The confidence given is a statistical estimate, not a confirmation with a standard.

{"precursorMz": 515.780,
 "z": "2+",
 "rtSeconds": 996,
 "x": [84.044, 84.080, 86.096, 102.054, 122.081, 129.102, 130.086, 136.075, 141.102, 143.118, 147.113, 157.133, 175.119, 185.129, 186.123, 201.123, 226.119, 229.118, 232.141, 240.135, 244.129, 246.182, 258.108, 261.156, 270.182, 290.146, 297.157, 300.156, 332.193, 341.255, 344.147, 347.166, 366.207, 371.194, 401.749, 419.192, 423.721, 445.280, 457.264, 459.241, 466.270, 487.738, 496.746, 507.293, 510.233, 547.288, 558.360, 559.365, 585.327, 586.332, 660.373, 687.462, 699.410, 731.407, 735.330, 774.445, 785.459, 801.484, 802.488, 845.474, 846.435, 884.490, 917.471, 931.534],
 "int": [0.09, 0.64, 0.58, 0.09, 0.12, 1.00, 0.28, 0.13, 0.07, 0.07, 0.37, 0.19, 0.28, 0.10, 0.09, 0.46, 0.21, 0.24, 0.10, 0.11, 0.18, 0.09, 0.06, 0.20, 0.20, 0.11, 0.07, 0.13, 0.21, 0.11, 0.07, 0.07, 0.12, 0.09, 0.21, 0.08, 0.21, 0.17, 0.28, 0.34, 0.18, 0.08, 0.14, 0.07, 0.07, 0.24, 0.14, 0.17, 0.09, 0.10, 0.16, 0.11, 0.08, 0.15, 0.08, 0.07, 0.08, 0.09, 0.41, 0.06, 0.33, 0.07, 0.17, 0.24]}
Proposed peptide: IADALKEN(+0.98)R, probability 99%
PTMs: deamidation on N8
Protein's organism: Pisum sativum
Order taken from the database: none
Assigned peaks:
ion	m/z
immonium E-H2O	84.044
immonium K-NH3	84.080
immonium L/I	86.096
immonium E	102.054
a2	157.133
y1	175.119
b2	185.129
internal ADA	258.108
y2	290.146
b3	300.156
y6++	366.207
b4	371.194
y3	419.192
y7++	423.721
y8++	459.241
b5-H2O	466.270
y4	547.288
y5	660.373
y6	731.407
y7	846.435
y8	917.471

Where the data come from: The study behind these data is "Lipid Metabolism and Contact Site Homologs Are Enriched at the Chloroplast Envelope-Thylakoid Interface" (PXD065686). The biological source of the sample is Lathyrus oleraceus. The study asks how lipids move from the chloroplast envelope to the thylakoid membrane, testing for direct membrane contacts. Pea chloroplast membranes were split into inner envelope and thylakoid fractions and then separated on continuous sucrose gradients. Serial gradient fractions were profiled by proteomics to find proteins enriched in an intermediate-density membrane population. Recorded for this sample: material: chloroplast membrane fraction; extract: sucrose gradient membrane fraction, in-gel tryptic digest. Digest: trypsin. Instrument of acquisition: Orbitrap Eclipse.